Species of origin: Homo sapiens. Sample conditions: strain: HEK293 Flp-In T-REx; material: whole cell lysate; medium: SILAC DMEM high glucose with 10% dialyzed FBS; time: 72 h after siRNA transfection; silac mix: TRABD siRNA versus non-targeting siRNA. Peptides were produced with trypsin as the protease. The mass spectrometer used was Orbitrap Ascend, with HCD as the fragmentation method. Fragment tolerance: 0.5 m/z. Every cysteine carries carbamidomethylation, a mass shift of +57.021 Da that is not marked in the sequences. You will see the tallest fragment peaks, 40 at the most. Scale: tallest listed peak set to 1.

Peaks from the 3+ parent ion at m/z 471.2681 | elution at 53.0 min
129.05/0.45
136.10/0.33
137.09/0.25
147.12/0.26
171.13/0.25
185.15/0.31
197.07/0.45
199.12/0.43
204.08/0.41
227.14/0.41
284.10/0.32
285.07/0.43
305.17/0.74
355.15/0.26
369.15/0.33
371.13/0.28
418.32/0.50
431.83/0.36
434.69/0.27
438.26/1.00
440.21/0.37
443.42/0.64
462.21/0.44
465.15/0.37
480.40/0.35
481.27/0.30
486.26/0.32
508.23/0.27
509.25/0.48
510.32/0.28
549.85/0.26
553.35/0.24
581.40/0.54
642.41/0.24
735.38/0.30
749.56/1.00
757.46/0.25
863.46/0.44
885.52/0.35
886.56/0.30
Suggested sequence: VVDPDHPLAALVR[Label:13C(6)15N(4)]
Match confidence: favoured, 80%
Runners-up: something else (outside chance, 20%)
Fragment matches: [(749.56, "y7"), (199.12, "b2"), (284.10, "y2"), (185.15, "y1"), (508.23, "b10 2+ or b5-H2O"), (549.85, "y10 2+"), (171.13, "a2")]